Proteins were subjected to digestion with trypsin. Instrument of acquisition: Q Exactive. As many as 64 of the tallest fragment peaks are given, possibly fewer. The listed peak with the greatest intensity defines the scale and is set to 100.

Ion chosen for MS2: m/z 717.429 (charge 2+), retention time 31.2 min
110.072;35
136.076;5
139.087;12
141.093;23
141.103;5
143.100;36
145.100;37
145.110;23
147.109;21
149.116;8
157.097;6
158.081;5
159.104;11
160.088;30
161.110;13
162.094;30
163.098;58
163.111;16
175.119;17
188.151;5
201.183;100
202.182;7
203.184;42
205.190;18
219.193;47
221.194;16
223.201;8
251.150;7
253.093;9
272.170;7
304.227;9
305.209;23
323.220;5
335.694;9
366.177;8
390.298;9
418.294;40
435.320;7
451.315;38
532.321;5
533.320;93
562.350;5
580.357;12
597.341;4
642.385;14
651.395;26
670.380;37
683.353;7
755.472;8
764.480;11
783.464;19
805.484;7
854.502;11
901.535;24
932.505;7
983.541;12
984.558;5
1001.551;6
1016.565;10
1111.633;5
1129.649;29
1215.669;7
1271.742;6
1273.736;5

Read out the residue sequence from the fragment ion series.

The precursor appears at m/z 717.429 with charge 2+; its neutral mass is 1432.843 Da.

With water plus a proton (19.018) as the starting point, the y ladder from the C-terminus reads:
y1 451.315: +432.297 = K(+304.21)
y2 580.357: +129.042 = E
y3 651.395: +71.038 = A
y4 764.480: +113.085 = L/I
y5 901.535: +137.055 = H
y6 1016.565: +115.030 = D
What remains between the final y ion and the whole peptide (MH+)? 417.29 = L/I with the terminal +304.21

The b series goes from the N-terminus, and its starting value is a proton (1.007):
b1 418.294: +417.287 = L/I with the terminal +304.21
b2 533.320: +115.026 = D
b3 670.380: +137.060 = H
b4 783.464: +113.084 = L/I
b5 854.502: +71.038 = A
b6 983.541: +129.039 = E
Last b -> MH+ - H2O (whole peptide): 432.30 = K(+304.21)

The spectrum is assigned to [+304.2054]-LDHLAEK[+304.2054], calculated mass 1432.850 Da. The masses do not tell L from I, so that choice is not read from the ladders.

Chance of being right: 99%
Fragment assignments: 110.072 imm(H) | 305.209 tag ion | 366.177 int(DHL) | 390.298 a1 | 418.294 b1 | 451.315 y1 | 533.320 b2 | 562.350 y2-H2O | 580.357 y2 | 642.385 a3 | 651.395 y3 | 670.380 b3 | 755.472 a4 | 764.480 y4 | 783.464 b4 | 854.502 b5 | 901.535 y5 | 983.541 b6 | 1016.565 y6